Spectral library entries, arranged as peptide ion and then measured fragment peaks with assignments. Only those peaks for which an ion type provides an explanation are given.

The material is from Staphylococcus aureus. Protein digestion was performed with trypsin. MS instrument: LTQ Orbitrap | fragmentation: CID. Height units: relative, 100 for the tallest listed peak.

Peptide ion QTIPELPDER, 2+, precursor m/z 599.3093
1) m/z: 227.103 I: 3 id: internal PE
2) m/z: 230.114 I: 6 id: b2+
3) m/z: 304.162 I: 6 id: y2+
4) m/z: 325.188 I: 6 id: b3-H2O+
5) m/z: 340.187 I: 4 id: internal IPE
6) m/z: 343.198 I: 8 id: b3+
7) m/z: 428.215 I: 54 id: y7++
8) m/z: 516.242 I: 20 id: y4+
9) m/z: 552.267 I: 7 id: b5-NH3+
10) m/z: 590.304 I: 100 id: precursor-H2O++
11) m/z: 629.326 I: 5 id: y5+
12) m/z: 665.351 I: 4 id: b6-NH3+
13) m/z: 855.420 I: 63 id: y7+
14) m/z: 876.445 I: 3 id: b8-H2O+
15) m/z: 894.458 I: 4 id: b8+
16) m/z: 968.505 I: 5 id: y8+
P(correct): 0.99

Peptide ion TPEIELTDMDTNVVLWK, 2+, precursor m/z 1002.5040
1) m/z: 446.277 I: 20 id: y3+
2) m/z: 570.278 I: 25 id: b5+
3) m/z: 683.360 I: 20 id: b6+
4) m/z: 859.503 I: 23 id: y7+
5) m/z: 899.435 I: 27 id: b8+
6) m/z: 974.531 I: 38 id: y8+
7) m/z: 1105.573 I: 33 id: y9+
8) m/z: 1220.598 I: 92 id: y10+
9) m/z: 1321.643 I: 100 id: y11+
10) m/z: 1434.731 I: 48 id: y12+
11) m/z: 1459.666 I: 25 id: b13+
12) m/z: 1558.728 I: 34 id: b14+
13) m/z: 1563.776 I: 49 id: y13+
14) m/z: 1671.822 I: 30 id: b15+
P(correct): 0.99

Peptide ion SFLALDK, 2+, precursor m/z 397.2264
1) m/z: 207.113 I: 49 id: a2+
2) m/z: 235.108 I: 37 id: b2+
3) m/z: 262.140 I: 2 id: y2+
4) m/z: 348.192 I: 9 id: b3+
5) m/z: 375.224 I: 6 id: y3+
6) m/z: 388.222 I: 2 id: precursor-H2O++
7) m/z: 388.724 I: 2 id: precursor-H2O++ isotope
8) m/z: 419.228 I: 3 id: b4+
9) m/z: 446.261 I: 22 id: y4+
10) m/z: 559.345 I: 100 id: y5+
11) m/z: 647.342 I: 1 id: b6+
P(correct): 0.98